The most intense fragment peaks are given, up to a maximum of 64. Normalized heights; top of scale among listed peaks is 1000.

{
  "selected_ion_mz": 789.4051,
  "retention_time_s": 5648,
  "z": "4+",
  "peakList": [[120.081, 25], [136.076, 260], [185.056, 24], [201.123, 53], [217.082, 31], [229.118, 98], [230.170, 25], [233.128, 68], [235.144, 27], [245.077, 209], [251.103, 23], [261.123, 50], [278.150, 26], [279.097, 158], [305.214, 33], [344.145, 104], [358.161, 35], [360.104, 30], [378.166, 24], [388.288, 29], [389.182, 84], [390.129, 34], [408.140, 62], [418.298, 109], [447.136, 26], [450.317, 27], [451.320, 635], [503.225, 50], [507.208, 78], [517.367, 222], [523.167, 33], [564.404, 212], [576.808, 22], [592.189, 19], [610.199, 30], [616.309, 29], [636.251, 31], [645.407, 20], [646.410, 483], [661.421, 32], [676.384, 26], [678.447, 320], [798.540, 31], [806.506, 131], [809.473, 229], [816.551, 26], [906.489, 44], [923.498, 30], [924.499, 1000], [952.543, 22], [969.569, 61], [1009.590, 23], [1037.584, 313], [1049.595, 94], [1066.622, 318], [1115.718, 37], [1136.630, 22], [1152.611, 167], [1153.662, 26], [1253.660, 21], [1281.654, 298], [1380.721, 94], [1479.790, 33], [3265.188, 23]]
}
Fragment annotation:
mz,ion
451.320,y_1
564.404,y_2
678.447,y_3
806.506,y_4
969.569,y_5
1066.622,y_6
1153.662,y_7
418.298,b_1
517.367,b_2
646.410,b_3
809.473,b_4
924.499,b_5
1037.584,b_6
1152.611,b_7
1281.654,b_8
1380.721,b_9
1479.790,b_10
661.421,y_3-NH3
952.543,y_5-NH3
1049.595,y_6-NH3
1136.630,y_7-NH3
906.489,b_5-H2O
1009.590,a_6
1253.660,a_8
201.123,int. VE-CO
217.082,int. DE-CO
229.118,int. VE
233.128,int. PY-CO
245.077,int. DE
251.103,int. YD-CO
261.123,int. PY
279.097,int. YD
344.145,int. DID
358.161,int. IDE
360.104,int. DED
378.166,int. VYD
389.182,int. PYQ
390.129,int. EYD-H2O
408.140,int. EYD
447.136,int. DEDS
503.225,int. PYQN
507.208,int. VEYD
523.167,int. YDED
616.309,int. PYQNI
136.076,Imm-Y
305.214,cleaved tag
Top candidate: (tmtpro)-LVEYDIDEVVYDEDSPYQNIK(tmtpro) - very strong, 99%
Modifications: a TMTpro tag on the N-terminus and a TMTpro tag on K21 | Monoisotopic mass: 3153.5891 Da | Precursor error: +0.7 ppm | Backbone bonds with an ion: 17 of 20 | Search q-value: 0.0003 | Precursor neutral mass: 3153.591 Da | Order not fixed by the main ion series: Y11-D14

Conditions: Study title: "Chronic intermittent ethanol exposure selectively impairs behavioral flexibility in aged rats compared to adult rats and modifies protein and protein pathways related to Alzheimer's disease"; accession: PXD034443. In terms of species, the sample is from Rattus norvegicus. Sample details: material: hippocampus; time: young adult (8 weeks old at start); tmt mix: ethanol gavage and water gavage rats; fraction: 15. The proteins had been digested by trypsin. The instrument used was Q Exactive HF.